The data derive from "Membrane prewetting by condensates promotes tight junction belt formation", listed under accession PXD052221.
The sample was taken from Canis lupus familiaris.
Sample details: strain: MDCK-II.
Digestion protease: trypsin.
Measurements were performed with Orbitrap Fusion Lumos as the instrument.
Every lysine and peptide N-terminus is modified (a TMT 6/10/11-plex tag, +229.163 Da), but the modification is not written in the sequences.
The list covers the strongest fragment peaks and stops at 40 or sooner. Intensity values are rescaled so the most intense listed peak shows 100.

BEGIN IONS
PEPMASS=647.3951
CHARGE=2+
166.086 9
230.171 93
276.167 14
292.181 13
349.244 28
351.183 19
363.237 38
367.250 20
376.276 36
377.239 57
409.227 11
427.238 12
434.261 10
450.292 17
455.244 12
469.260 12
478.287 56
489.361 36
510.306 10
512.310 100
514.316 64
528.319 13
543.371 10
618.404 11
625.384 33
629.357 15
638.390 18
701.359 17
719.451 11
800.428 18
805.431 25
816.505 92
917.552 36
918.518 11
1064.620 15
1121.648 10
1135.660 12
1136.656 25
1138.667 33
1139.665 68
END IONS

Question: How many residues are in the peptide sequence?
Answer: The peptide is 7 residues long.

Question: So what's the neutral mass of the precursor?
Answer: 1292.776 Da, found by subtracting 1.00728 from the m/z and multiplying the difference by 2.

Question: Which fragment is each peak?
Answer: 376.276 -> y1 | 489.361 -> y2 | 618.404 -> y3 | 719.451 -> y4 | 816.505 -> y5 | 917.552 -> y6 | 377.239 -> b1 | 478.287 -> b2 | 805.431 -> b5 | 918.518 -> b6 | 349.244 -> a1 | 450.292 -> a2 | 638.390 -> p-H2O(2+) | 230.171 -> intact tag

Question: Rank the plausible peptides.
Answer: FTPTELK (confidence 0.99)

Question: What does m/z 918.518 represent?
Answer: m/z 918.518: b6, the first 6 residues (FTPTEL), charge 1+.